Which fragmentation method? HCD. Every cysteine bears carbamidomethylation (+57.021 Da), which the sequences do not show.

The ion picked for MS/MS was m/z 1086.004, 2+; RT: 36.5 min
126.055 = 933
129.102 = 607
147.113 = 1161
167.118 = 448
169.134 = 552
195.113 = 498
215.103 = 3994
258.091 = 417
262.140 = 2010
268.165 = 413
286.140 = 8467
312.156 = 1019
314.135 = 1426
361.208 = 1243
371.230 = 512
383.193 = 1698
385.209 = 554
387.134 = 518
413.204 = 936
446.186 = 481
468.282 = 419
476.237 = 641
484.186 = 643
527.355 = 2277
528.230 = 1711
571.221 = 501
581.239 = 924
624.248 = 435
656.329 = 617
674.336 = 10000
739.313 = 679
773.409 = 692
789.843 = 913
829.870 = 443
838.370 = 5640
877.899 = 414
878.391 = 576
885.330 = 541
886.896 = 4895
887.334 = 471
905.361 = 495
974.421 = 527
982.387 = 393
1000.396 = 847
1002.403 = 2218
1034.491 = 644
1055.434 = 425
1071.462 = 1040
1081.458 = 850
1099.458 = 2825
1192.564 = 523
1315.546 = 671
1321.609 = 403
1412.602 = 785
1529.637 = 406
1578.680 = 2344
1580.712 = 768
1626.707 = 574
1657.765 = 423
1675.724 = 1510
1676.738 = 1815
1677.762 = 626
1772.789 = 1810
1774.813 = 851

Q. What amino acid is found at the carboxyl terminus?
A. K, that is, lysine.

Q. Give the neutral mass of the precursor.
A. A neutral mass of 2169.993 Da follows from (m/z − 1.00728) × 2.

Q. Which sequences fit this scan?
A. VDALPPPCESACTVPTDVDK - 99%

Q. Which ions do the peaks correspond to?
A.
129.102 y1-H2O
147.113 y1
167.118 PP-CO internal
195.113 PP internal
215.103 b2
258.091 PC internal
262.140 y2
286.140 b3
314.135 PTD internal
361.208 y3
387.134 PCE internal
413.204 VPTD internal
476.237 y4
484.186 PPCE internal
528.230 PTDVD internal
571.221 PPCES internal
581.239 PPPCE internal
656.329 y6-H2O
674.336 y6
773.409 y7
789.843 y14^2
838.370 y15^2
877.899 y16-H2O^2
878.391 y16-NH3^2
886.896 y16^2
1034.491 y9
1578.680 y14
1675.724 y15
1676.738 y15+i
1677.762 b16-H2O
1772.789 y16